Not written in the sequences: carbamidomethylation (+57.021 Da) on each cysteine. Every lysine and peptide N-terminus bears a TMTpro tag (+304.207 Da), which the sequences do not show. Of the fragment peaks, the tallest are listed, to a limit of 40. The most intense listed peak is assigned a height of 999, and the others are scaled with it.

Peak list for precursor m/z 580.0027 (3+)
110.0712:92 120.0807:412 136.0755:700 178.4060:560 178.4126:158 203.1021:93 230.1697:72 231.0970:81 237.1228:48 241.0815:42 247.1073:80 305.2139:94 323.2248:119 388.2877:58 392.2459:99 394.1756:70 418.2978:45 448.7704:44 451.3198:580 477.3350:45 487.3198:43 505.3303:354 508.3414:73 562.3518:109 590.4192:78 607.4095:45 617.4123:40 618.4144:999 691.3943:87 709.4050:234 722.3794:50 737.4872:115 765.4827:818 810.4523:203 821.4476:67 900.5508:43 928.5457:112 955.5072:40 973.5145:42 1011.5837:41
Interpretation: SLLFYTEEK, probability 0.99
Modified residues: only the fixed ones | Elemental formula: C69[13C]14H130N12[15N]4O23 | Calculated mass: 1736.9846 Da | Intensity explained: 77% | Cleavages seen: 7 of 8 | Taxon: Homo sapiens | Stretches of unproven order: none
Fragment annotation:
120.0807 imm(F)
136.0755 imm(Y)
203.1021 internal TE-CO
231.0970 internal TE
305.2139 whole tag
392.2459 b1
451.3198 y1
477.3350 a2
487.3198 b2-H2O
505.3303 b2
562.3518 y2-H2O
590.4192 a3
618.4144 b3
691.3943 y3-H2O
709.4050 y3
737.4872 a4
765.4827 b4
810.4523 y4
900.5508 a5
928.5457 b5
955.5072 y5-H2O
973.5145 y5
1011.5837 b6-H2O

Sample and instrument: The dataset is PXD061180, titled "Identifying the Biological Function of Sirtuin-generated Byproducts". Species of origin: Homo sapiens. The sample: strain: HCT116; material: cell lysate; extract: soluble fraction after 48-58 °C heat gradient; multiplexed treatments: water control, O-acetyl-ADP-ribose, ADP-ribose, nicotinamide, NAD, AMP (1 mM each). Protein cleavage by trypsin. Instrument: Orbitrap Fusion Lumos (fragmentation by HCD).